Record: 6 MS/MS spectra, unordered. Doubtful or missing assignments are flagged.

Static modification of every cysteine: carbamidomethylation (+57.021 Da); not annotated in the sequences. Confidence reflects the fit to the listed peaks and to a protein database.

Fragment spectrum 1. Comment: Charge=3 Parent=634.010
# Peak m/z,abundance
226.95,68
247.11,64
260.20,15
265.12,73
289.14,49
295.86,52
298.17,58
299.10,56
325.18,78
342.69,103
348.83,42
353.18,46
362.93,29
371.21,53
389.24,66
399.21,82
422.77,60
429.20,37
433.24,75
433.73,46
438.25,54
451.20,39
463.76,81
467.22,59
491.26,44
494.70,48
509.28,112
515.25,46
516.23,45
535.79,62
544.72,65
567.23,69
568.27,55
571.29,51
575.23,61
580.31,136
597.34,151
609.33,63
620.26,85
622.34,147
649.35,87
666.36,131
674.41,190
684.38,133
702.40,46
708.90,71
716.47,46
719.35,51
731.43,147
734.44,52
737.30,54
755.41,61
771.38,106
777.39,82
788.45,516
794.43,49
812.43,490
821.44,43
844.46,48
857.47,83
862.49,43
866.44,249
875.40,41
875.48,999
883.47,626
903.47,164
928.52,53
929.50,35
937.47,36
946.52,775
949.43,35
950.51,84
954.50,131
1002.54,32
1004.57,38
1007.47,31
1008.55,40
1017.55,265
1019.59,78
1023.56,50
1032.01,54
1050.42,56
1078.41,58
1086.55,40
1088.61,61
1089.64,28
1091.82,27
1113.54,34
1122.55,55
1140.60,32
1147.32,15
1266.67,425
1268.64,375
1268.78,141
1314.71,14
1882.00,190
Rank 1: QLQNISQAAASGGAK(hib)ELK
Match probability: 0.90
Elemental formula: C80H138N24O29
Calculated mass: 1899.0062 Da
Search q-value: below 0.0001
Source protein: Cytoplasmic dynein 1 heavy chain 1 (Dync1h1, Q9JHU4)
Peak annotations: y2 (260.20), b3-NH3 (353.18), y3 (389.24), y8++ (438.25), b4-NH3 (467.22), y10++ (509.28), y11-H2O++ (535.79), b5-NH3 (580.31), b5 (597.34), b6-H2O (666.36), y5 (674.41), b6 (684.38), y14++ (708.90), y6 (731.43), y7 (788.45), b7-H2O (794.43), b7 (812.43), y16-NH3++ (821.44), y8-H2O (857.47), b8-NH3 (866.44), y8 (875.48), b8 (883.47), y9-H2O (928.52), y9-NH3 (929.50), b9-NH3 (937.47), y9 (946.52), prec++ (950.51), b9 (954.50), y10 (1017.55), y11 (1088.61)

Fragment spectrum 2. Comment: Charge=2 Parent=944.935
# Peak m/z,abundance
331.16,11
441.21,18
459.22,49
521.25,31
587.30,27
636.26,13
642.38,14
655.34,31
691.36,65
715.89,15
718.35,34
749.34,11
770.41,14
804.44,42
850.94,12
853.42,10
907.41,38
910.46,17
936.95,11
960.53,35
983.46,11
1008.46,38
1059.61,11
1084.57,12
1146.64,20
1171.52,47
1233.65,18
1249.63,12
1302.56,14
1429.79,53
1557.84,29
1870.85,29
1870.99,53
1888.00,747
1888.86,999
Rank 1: K(lac)GTDIMYTGTLDCWR
Match probability: 0.40
Other contenders: something unlisted (0.60)
Peak annotations: b7++ (441.21), b5 (587.30), y4 (636.26), b6 (718.35), y5 (749.34), y7 (907.41), y8 (1008.46), y9 (1171.52), y10 (1302.56), prec (1888.86)

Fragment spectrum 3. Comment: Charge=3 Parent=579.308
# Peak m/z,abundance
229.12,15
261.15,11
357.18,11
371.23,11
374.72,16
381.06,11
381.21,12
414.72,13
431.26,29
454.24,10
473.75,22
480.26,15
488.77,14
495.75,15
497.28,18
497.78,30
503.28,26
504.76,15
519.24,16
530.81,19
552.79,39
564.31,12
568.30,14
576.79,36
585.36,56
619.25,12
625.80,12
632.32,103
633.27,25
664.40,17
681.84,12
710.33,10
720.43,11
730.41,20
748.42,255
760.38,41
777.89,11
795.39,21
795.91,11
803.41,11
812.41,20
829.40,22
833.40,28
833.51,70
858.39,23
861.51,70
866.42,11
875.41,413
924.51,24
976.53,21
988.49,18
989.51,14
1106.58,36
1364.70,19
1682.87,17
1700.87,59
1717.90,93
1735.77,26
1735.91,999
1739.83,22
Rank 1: IKEK(hib)YIDQEELNK
Match probability: 0.90
Elemental formula: C77H126N18O27
Calculated mass: 1734.9040 Da
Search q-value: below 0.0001
Peak annotations: y2 (261.15), int. IDQ (357.18), b3 (371.23), b5++ (374.72), b6++ (431.26), b7-NH3++ (480.26), b7++ (488.77), y4 (503.28), b8++ (552.79), b4 (585.36), y5 (632.32), b10++ (681.84), a5 (720.43), b5-H2O (730.41), b5 (748.42), y6 (760.38), y12-NH3++ (803.41), a6 (833.51), y7-NH3 (858.39), b6 (861.51), y7 (875.41), b7 (976.53), y8 (988.49), prec (1735.91)

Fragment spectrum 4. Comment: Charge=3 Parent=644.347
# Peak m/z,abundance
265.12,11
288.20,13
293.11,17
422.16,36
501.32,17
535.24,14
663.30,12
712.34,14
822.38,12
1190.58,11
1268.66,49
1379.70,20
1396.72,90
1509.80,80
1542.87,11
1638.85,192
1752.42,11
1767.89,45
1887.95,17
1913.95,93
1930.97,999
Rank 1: M(ox)QLAKK(hib)EEELQAALAR
Match probability: 0.15
Other contenders: M(ox)QLAK(hib)KEEELQAALAR (0.10); something unlisted (0.75)
Peak annotations (top candidate): y5 (501.32), y13 (1542.87)

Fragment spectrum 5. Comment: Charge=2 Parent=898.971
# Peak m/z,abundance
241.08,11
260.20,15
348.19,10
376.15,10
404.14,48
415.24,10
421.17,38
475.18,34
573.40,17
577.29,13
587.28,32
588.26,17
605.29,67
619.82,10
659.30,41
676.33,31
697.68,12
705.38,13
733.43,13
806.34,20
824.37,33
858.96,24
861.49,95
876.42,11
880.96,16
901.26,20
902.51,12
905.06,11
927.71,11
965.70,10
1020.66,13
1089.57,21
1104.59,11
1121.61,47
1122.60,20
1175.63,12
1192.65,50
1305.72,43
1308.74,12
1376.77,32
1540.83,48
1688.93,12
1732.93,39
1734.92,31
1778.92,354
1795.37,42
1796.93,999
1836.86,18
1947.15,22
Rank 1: QEYALAM(ox)IQCK(hib)VLK
Match probability: 0.90
Elemental formula: C79H133N19O24S2
Calculated mass: 1795.9212 Da
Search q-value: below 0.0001
Source protein: V-type proton ATPase subunit H (Atp6v1h, Q8BVE3)
Peak annotations: b2-NH3 (241.08), y2 (260.20), b3-NH3 (404.14), b3 (421.17), b4-NH3 (475.18), y4 (573.40), a5 (577.29), b5-H2O (587.28), b5-NH3 (588.26), b5 (605.29), b6-NH3 (659.30), b6 (676.33), y5 (733.43), b7-NH3 (806.34), y6 (861.49), y8-NH3 (1104.59), y8 (1121.61), y9-NH3 (1175.63), y9 (1192.65), y10 (1305.72), y11 (1376.77), prec (1796.93)

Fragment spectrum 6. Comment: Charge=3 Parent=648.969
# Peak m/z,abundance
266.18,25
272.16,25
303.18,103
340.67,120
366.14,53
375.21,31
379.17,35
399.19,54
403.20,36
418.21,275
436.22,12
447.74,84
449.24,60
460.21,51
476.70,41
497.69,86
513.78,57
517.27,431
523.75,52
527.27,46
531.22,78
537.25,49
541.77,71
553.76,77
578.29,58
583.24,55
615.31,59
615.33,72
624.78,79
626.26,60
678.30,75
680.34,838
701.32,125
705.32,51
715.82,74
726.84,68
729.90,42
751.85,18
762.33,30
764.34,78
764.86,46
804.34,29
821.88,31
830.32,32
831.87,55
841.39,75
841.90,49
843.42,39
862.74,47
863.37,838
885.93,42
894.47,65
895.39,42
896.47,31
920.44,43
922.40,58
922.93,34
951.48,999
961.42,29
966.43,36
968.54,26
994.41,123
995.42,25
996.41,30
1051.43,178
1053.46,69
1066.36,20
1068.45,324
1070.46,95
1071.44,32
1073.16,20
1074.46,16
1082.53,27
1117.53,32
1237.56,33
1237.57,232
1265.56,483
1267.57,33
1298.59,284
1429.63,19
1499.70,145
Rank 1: TYEHFNAMGK(hib)YVDQR
Match probability: 0.90
Elemental formula: C86H125N23O27S
Calculated mass: 1943.8836 Da
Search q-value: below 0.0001
Source protein: NADPH--cytochrome P450 reductase (Por, P37040)
Peak annotations: int. GK(hib) (272.16), y2 (303.18), y5++ (340.67), y3 (418.21), y6++ (447.74), y4 (517.27), b4 (531.22), y8++ (541.77), b10-NH3++ (624.78), b5 (678.30), y5 (680.34), b12++ (764.34), b13++ (821.88), y13-H2O++ (831.87), b7 (863.37), y6 (894.47), y7 (951.48), b8 (994.41), b9 (1051.43), y8 (1082.53), a10 (1237.56), b10 (1265.56)

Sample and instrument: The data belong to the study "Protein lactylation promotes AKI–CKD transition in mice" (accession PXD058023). Material from Mus musculus was analysed. The protein sample was treated with trypsin for digestion. Acquisition instrument: timsTOF Pro. These are deconvoluted peaks, so an ion of higher charge, the precursor included, can appear at its 1+ m/z.